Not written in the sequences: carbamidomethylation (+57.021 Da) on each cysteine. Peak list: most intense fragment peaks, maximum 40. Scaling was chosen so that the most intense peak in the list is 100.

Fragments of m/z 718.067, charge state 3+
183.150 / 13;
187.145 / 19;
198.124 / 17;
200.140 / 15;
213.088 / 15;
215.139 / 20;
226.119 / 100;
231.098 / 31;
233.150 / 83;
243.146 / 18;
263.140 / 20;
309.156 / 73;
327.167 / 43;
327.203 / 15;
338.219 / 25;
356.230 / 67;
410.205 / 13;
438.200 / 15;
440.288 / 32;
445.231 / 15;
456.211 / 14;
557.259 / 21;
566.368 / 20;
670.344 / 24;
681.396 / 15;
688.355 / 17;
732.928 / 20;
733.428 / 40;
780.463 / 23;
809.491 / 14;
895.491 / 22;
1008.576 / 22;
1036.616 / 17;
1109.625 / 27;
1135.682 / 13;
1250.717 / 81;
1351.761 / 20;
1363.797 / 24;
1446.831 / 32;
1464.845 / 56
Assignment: KNIPIKDLNVDITPQTETL [98%]
Cleavages seen: 10 of 18 | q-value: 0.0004 | Source protein: Electron transfer flavoprotein subunit beta (etfb-1, Q9TXI4) | Protein's organism: Caenorhabditis elegans
Labelled peaks: {"y2": 233.150, "y6": 688.355, "b2": 243.146, "b3": 356.230, "b5": 566.368, "b7": 809.491, "b9": 1036.616, "b10": 1135.682, "b11": 1250.717, "b12": 1363.797, "b13": 1464.845, "b13++": 732.928, "y2-H2O": 215.139, "y4-H2O": 445.231, "y6-H2O": 670.344, "b2-NH3": 226.119, "b3-H2O": 338.219, "b13-H2O": 1446.831, "internal TE-H2O": 213.088, "internal TE": 231.098, "internal TPQ-H2O": 309.156, "internal TPQ": 327.167, "internal LNV": 327.203, "internal PQTE": 456.211, "internal PQTET": 557.259, "internal PIKDLN": 681.396}

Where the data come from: Derived from Caenorhabditis elegans. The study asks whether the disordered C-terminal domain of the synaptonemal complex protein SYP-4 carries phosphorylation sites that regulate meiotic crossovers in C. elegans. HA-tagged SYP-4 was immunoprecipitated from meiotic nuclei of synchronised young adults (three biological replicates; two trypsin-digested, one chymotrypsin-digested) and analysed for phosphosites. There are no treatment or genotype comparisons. Experimental condition: strain: syp-4::ha(ie29); gfp::cosa-1(meIs8); genotype: HA-tagged SYP-4, GFP-tagged COSA-1; material: meiotic nuclei from germline; time: young adult (48 hours after L1); medium: peptone-enriched nematode growth medium with E. coli OP50; treatment: bait: anti-HA antibody (SYP-4::HA); extract: anti-HA immunoprecipitation, in-gel digestion. Digestion was done with chymotrypsin.